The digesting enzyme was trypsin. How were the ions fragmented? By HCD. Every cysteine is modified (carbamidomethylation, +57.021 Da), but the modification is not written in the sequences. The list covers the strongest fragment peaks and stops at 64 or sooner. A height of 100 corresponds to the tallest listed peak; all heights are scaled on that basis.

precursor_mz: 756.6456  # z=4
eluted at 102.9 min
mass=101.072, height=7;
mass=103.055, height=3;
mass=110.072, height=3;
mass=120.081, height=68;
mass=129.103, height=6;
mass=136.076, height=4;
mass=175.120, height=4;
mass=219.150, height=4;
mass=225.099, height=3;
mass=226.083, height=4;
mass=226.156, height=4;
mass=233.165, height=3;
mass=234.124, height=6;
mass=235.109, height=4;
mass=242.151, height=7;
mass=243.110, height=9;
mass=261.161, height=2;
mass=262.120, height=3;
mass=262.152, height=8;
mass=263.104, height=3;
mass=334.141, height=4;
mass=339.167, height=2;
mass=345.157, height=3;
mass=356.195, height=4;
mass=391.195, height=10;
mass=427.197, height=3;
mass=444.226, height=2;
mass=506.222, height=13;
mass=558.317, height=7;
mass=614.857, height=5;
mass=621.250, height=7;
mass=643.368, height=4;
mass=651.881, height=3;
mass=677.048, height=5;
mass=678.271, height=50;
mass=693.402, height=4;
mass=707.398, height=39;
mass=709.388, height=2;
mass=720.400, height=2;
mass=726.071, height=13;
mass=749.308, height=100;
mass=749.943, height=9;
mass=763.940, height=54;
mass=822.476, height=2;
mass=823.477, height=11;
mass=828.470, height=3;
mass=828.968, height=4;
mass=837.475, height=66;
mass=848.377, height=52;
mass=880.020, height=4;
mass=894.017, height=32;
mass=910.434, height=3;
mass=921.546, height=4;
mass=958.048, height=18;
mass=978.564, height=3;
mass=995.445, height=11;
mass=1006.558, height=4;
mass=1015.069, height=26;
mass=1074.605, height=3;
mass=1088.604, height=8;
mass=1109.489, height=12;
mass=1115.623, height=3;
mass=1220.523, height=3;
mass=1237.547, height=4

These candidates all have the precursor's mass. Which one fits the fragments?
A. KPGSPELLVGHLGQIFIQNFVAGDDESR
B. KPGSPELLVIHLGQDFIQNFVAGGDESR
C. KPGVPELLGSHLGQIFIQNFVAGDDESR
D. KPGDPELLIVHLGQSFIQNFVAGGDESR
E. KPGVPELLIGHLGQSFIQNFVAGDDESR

Option A. Compare the matched b and y ions: 29 for A, 8 for B, 26 for C, 5 for D and 20 for E.

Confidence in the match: 0.99
Interpreted peaks: y7 749.308, immonium F 120.081, b16^2 837.475, b15^2 763.940, y8 848.377, y6 678.271, b14^2 707.398, b17^2 894.017, b19^2 1015.069, b18^2 958.048, y4 506.222, b20^3 726.071, y10 1109.489, y9 995.445, y3 391.195, internal QN 243.110, y2 262.152, b20^2 1088.604, internal QI 242.151, immonium Q 101.072, y5 621.250, b11^2 558.317, internal NF-CO 234.124, b12^2 614.857, b19^3 677.048, b19-NH3^2 1006.558, b16-NH3^2 828.968, y11 1237.547, b13^2 643.368, y1 175.120, b2 226.156, internal IQN 356.195, b9 921.546, b16-H2O^2 828.470, b11 1115.623, immonium H 110.072, internal IF-CO 233.165, y11-NH3 1220.523, internal NF 262.120, b10 978.564, internal PGSP 339.167, b7 709.388, internal IF 261.161, b8 822.476